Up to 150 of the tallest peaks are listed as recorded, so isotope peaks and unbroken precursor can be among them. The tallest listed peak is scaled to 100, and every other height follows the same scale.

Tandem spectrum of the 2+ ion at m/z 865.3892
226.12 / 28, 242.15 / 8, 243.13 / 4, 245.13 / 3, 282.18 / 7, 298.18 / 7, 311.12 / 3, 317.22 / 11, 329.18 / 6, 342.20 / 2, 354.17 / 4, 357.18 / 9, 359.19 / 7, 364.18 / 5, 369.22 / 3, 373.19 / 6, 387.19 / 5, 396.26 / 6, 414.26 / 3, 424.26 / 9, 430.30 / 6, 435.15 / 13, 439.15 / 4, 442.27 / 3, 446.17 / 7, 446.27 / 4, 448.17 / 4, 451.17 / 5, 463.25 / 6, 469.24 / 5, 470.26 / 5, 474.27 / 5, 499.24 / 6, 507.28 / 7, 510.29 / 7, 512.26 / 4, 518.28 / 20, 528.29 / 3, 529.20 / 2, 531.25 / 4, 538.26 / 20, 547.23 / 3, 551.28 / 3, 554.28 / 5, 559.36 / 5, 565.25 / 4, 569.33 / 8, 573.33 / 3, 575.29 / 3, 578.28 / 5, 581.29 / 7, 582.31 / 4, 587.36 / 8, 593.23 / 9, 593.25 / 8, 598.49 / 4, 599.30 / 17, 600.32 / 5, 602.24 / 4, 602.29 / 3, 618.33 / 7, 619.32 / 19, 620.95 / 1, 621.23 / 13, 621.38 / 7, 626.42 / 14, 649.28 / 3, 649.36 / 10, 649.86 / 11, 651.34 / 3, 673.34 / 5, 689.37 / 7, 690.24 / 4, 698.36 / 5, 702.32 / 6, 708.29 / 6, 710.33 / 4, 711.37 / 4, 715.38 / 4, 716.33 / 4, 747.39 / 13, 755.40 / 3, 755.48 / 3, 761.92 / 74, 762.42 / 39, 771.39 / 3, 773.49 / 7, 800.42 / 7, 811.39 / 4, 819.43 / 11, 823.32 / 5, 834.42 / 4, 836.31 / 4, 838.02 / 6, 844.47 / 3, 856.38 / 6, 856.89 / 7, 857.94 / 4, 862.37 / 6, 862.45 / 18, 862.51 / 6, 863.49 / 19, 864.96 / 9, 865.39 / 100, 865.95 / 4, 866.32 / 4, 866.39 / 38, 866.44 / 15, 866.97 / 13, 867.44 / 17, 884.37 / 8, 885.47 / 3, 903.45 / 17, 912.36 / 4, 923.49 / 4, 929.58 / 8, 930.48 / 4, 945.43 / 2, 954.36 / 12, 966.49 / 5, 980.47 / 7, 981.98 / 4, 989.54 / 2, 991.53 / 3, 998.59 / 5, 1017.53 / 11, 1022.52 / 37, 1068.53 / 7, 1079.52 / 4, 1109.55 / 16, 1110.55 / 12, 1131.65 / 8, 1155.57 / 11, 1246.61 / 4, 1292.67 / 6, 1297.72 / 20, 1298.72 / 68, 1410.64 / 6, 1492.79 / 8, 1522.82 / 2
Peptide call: FN(+0.98)GDWSGFAGATELEK
Chance of being right: 98%
Other candidates: -
Modified residues: deamidation on N2
Calculated mass: 1728.7631 Da
Mass error: +0.4 ppm
Share of listed intensity explained: 23%
Cleavages seen: 8 of 15
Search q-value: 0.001
Annotation: parent^2 (865.39), y10 (1022.52), y4 (518.28), y5 (619.32), y11 (1109.55), b5 (621.23), b4 (435.15), y7 (747.39), y11+i (1110.55), a5 (593.23), y8-H2O (800.42), parent-NH3^2 (856.89), parent-H2O^2 (856.38), y13 (1410.64), y6-NH3 (673.34), b8 (912.36), b6-H2O (690.24), y5-NH3 (602.29)

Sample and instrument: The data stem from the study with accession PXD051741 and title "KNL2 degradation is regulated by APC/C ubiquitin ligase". Origin (species): Arabidopsis thaliana. Conditions of this sample: extract: IgG bead affinity purification, in-gel tryptic digest. The enzyme used for digestion was trypsin. The instrument used was maXis.